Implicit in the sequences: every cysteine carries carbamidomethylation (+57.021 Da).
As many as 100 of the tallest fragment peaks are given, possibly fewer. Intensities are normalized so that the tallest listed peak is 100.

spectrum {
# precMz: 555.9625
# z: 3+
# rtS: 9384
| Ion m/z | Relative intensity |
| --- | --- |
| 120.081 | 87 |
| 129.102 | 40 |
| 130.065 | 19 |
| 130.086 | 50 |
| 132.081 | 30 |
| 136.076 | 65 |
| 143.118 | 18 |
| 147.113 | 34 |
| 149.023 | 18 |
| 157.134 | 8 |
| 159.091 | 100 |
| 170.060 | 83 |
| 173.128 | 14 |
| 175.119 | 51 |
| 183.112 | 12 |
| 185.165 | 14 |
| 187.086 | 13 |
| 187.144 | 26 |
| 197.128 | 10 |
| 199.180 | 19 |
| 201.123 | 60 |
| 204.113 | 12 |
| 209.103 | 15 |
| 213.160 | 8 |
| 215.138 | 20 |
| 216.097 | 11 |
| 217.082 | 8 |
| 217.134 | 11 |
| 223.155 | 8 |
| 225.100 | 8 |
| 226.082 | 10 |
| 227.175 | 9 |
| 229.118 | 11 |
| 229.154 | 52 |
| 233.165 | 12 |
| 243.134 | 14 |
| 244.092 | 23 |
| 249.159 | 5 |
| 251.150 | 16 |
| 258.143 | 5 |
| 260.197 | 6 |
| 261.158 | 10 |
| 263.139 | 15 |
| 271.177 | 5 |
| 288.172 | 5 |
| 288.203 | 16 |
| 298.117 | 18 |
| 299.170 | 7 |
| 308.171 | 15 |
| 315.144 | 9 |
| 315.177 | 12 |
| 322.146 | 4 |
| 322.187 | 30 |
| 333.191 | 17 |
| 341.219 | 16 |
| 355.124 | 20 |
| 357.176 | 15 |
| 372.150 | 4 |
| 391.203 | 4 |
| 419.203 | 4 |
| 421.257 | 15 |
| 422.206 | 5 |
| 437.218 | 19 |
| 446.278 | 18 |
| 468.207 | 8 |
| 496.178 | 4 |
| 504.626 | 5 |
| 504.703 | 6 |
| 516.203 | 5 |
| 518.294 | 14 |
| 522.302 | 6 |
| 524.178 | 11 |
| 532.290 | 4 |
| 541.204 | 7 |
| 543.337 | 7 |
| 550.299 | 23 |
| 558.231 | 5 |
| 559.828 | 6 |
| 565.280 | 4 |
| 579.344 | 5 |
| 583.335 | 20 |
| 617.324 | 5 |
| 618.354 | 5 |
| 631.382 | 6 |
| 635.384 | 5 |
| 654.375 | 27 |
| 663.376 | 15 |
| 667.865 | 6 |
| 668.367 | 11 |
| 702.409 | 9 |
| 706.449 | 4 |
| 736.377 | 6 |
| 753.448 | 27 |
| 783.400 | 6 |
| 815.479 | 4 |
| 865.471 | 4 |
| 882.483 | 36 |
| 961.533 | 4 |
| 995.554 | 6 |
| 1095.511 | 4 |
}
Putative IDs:
- WQNELLEVAHLWK	99%
PTMs: none
Intensity explained: 31%
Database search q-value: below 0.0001
Protein match: NADH dehydrogenase [ubiquinone] 1 alpha subcomplex subunit 6 (c4297_g1_i1, A0A146MHS2)
Protein's organism: Schistosoma mansoni
Order not shown by the fragments: W1-Q2, N3-E4
Annotation:
* 129.102 = y1-H2O
* 130.086 = y1-NH3
* 147.113 = y1
* 159.091 = Imm-W
* 298.117 = b2-NH3
* 308.171 = VAH internal
* 315.144 = b2
* 322.187 = AHL internal
* 333.191 = y2
* 357.176 = NEL internal
* 372.150 = QNE internal
* 421.257 = VAHL internal
* 446.278 = y3
* 541.204 = b4-NH3
* 558.231 = b4
* 583.335 = y4
* 654.375 = y5
* 667.865 = y11-NH3++
* 753.448 = y6
* 865.471 = y7-NH3
* 882.483 = y7
* 995.554 = y8

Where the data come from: The sample was sourced from Schistosoma mansoni. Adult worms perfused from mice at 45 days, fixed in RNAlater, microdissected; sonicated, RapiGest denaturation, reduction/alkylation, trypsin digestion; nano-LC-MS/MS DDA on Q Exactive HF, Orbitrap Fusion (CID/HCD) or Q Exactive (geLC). Recorded for this sample: material: male head; time: adult, 45 days after mouse infection; sex: male. Protease used: trypsin.